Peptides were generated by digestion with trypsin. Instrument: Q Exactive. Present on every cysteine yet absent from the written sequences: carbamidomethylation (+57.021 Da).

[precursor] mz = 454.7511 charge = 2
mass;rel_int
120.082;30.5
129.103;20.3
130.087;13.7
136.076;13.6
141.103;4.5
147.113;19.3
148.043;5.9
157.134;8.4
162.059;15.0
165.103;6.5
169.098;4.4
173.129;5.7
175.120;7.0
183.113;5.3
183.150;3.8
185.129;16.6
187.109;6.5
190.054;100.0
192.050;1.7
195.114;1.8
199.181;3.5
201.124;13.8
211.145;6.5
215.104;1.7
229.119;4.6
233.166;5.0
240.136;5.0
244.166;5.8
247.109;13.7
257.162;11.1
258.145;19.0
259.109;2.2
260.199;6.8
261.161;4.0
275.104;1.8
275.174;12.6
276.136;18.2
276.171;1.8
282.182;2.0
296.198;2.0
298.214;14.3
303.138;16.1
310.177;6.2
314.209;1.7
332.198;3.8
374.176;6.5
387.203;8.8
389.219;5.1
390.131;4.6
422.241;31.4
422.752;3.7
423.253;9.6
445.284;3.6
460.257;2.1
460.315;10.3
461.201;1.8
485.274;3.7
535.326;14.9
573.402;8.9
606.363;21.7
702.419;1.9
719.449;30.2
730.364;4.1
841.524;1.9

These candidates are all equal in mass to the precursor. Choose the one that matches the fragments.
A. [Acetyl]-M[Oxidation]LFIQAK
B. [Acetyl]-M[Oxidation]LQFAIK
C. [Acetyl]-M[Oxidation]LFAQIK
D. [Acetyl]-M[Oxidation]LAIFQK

[Acetyl]-M[Oxidation]LAIFQK, option D.

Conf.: very high, 99%
Peak labels: [(190.054, "b1"), (422.241, "y3"), (120.082, "immonium F"), (719.449, "y6"), (606.363, "y5"), (129.103, "y1-H2O"), (147.113, "y1"), (258.145, "y2-NH3"), (276.136, "internal-FQ"), (185.129, "internal-LA"), (303.138, "b2"), (162.059, "a1"), (535.326, "y4"), (298.214, "internal-LAI"), (130.087, "y1-NH3"), (275.174, "y2"), (257.162, "y2-H2O"), (157.134, "internal-LA-CO"), (374.176, "b3"), (310.177, "b3-CH4SO"), (389.219, "internal-IFQ"), (233.166, "internal-IF-CO"), (261.161, "internal-IF"), (332.198, "internal-AIF"), (422.752, "precursor-CH4SO^2+"), (445.284, "internal-LAIF"), (460.257, "internal-AIFQ"), (702.419, "y6-NH3")]